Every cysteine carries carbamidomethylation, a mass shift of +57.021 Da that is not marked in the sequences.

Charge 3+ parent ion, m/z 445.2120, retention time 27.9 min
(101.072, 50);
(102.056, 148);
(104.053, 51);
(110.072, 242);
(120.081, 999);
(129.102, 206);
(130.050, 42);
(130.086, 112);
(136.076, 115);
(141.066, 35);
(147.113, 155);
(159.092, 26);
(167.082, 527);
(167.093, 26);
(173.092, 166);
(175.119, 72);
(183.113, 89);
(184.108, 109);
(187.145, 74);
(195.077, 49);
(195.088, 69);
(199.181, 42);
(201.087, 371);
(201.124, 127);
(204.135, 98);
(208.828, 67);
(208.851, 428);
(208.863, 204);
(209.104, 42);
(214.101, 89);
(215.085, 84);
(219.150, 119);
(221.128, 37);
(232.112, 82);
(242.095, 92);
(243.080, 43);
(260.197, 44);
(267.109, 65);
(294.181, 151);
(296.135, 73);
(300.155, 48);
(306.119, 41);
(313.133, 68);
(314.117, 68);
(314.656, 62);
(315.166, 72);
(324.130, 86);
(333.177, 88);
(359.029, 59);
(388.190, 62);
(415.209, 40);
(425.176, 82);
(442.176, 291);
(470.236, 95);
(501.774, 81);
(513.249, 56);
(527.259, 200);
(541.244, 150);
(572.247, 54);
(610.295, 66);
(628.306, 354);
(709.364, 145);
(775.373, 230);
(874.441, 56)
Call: QMAEVFTGHEGK
P(correct): 0.99
Other candidates: none found
Precursor mass error: +0.7 ppm | Bond coverage: 8 of 11 | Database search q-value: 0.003 | Peptide ends: one end was not made by the enzyme | Order not fixed by the main ion series: Q1-E4
Identified fragments: 101.07 [a1+] | 102.06 [Imm-E] | 104.05 [Imm-M] | 110.07 [Imm-H] | 120.08 [Imm-F] | 129.10 [y1-H2O+] | 130.09 [y1-NH3+] | 147.11 [y1+] | 167.09 [y3++] | 173.09 [internal AE-CO] | 195.09 [internal GH] | 201.09 [internal AE] | 204.14 [y2+] | 232.11 [a2+] | 242.10 [b2-H2O+] | 243.08 [b2-NH3+] | 267.11 [internal HE] | 296.14 [internal TGH] | 300.16 [internal AEV] | 306.12 [internal GHE-H2O] | 313.13 [b3-H2O+] | 314.12 [b3-NH3+] | 314.66 [y6++] | 315.17 [y3-H2O+] | 324.13 [internal GHE] | 333.18 [y3+] | 388.19 [y7++] | 425.18 [internal TGHE] | 442.18 [b4-H2O+] | 470.24 [y4+] | 527.26 [y5+] | 541.24 [b5-H2O+] | 610.30 [y6-H2O+] | 628.31 [y6+] | 775.37 [y7+] | 874.44 [y8+]

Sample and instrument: Sampled organism(s): Macrostomum lignano. Sample details: strain: DV1; material: tail tissue; extract: deglycosylated. The proteins underwent trypsin digestion. Tandem mass spectra were obtained on Q Exactive by means of HCD fragmentation.